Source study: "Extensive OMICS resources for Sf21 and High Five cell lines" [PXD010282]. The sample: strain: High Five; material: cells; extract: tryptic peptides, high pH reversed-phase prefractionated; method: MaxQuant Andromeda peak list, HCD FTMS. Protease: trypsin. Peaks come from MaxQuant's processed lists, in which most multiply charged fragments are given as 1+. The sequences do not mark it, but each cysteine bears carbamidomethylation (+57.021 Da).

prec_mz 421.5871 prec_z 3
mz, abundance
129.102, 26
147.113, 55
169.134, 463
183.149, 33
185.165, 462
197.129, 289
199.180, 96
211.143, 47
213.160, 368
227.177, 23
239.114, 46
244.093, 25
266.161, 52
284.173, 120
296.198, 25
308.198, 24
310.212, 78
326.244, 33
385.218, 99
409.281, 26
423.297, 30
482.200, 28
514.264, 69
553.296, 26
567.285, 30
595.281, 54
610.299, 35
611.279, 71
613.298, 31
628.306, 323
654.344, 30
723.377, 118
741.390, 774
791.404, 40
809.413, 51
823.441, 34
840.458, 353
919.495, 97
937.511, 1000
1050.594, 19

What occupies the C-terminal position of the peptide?
Lysine [K].

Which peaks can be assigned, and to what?
ion	m/z
y1 +K	147.113
y2 +H	284.173
y3 +T	385.218
y4 +E	514.264
y5 +N	628.306
y6 +I	741.390
y7 +V	840.458
y8 +P	937.511
y9 +I	1050.594
b2 +VL	213.160
b3 +I	326.244
b4 +P	423.297
y1-H2O	129.102
y2-H2O	266.161
y5-H2O	610.299
y5-NH3	611.279
y6-H2O	723.377
y8-H2O	919.495
a2	185.165
internal-PV-CO	169.134
internal-IP-CO	183.149
internal-PV	197.129
internal-LI-CO	199.180
internal-IP	211.143
internal-LI	227.177
internal-TH	239.114
internal-NE	244.093
internal-IPV	310.212
internal-NETH	482.200
internal-PVINE	553.296
internal-PVINET	654.344

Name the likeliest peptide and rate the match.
{"VLIPVINETHK": 0.99}